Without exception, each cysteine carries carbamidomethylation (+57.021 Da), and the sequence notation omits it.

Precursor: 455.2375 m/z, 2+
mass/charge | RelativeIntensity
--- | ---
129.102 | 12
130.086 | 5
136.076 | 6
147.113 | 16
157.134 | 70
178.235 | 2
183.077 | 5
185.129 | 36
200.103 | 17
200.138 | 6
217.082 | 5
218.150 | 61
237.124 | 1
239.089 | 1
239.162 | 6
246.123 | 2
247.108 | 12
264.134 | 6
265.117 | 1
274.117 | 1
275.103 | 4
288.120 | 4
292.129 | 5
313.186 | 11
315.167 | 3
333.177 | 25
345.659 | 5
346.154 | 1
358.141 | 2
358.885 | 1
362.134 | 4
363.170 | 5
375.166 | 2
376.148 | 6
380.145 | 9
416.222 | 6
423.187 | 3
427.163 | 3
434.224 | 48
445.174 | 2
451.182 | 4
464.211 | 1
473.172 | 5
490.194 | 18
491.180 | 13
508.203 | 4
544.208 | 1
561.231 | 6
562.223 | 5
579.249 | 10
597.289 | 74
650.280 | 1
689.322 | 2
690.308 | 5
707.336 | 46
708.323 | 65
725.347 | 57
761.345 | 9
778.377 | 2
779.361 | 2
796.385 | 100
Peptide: LAQYTDAK (secure)
Mods: none; Error: +0.1 ppm; Explained intensity: 85%; Backbone bonds with an ion: 7 of 7; Organism: Trichoplusia ni; Precursor neutral mass: 908.460 Da; Residues the ladder does not order: none
Fragment assignments: 147.113 y1, 218.150 y2, 333.177 y3, 434.224 y4, 597.289 y5, 725.347 y6, 796.385 y7, 185.129 b2, 313.186 b3, 129.102 y1-H2O, 130.086 y1-NH3, 200.138 y2-H2O, 315.167 y3-H2O, 707.336 y6-H2O, 708.323 y6-NH3, 778.377 y7-H2O, 779.361 y7-NH3, 157.134 a2, 200.103 AQ internal, 217.082 TD internal, 237.124 YT-CO internal, 247.108 YT-H2O internal, 264.134 QY-CO internal, 265.117 YT internal, 288.120 TDA internal, 292.129 QY internal, 362.134 YTD-H2O internal, 380.145 YTD internal, 451.182 YTDA internal, 464.211 AQYT internal, 508.203 QYTD internal, 136.076 Imm-Y

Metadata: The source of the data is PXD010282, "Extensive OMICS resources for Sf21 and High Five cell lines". The study's record names Spodoptera frugiperda and Trichoplusia ni. The sample: strain: High Five; material: cells; extract: tryptic peptides, high pH reversed-phase prefractionated; method: MaxQuant Andromeda peak list, HCD FTMS. Protease used: trypsin. Fragment m/z values are singly charged equivalents where a charge could be assigned, and as recorded otherwise.